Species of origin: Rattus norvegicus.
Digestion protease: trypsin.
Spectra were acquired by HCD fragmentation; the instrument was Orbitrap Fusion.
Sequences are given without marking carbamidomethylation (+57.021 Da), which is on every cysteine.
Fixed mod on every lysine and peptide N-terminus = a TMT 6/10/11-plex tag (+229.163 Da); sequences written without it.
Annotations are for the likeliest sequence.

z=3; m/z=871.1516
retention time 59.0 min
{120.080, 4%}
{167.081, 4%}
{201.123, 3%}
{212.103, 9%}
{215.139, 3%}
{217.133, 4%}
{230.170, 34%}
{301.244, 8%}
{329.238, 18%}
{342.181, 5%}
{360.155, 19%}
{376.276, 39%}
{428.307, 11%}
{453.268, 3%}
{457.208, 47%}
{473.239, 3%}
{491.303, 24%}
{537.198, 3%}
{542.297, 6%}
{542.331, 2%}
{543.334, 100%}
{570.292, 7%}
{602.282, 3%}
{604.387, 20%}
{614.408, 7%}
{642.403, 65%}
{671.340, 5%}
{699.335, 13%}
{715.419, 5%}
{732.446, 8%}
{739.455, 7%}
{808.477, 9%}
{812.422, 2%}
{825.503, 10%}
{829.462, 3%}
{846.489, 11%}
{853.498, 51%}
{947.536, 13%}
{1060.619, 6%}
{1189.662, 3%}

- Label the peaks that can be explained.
  y1 = 376.276; y2 = 491.303; y3 = 604.387; y4 = 732.446; y5 = 846.489; y6 = 947.536; y7 = 1060.619; y8 = 1189.662; b1 = 329.238; b2 = 428.307; b3 = 543.334; b4 = 642.403; b5 = 739.455; b6 = 853.498; y4-NH3 = 715.419; y5-NH3 = 829.462; a1 = 301.244; a4 = 614.408; a6 = 825.503; internal-PN = 212.103; internal-LT = 215.139; internal-PPF = 342.181; internal-PFD = 360.155; internal-PPFD = 457.208; internal-PFDL = 473.239; internal-PPFDL = 570.292; internal-PFDLE = 602.282; internal-PPFDLE = 699.335; immonium F = 120.080; cleaved tag = 230.170

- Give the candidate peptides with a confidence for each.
  VVDVPNPPFDLELTNQLDK (0.99)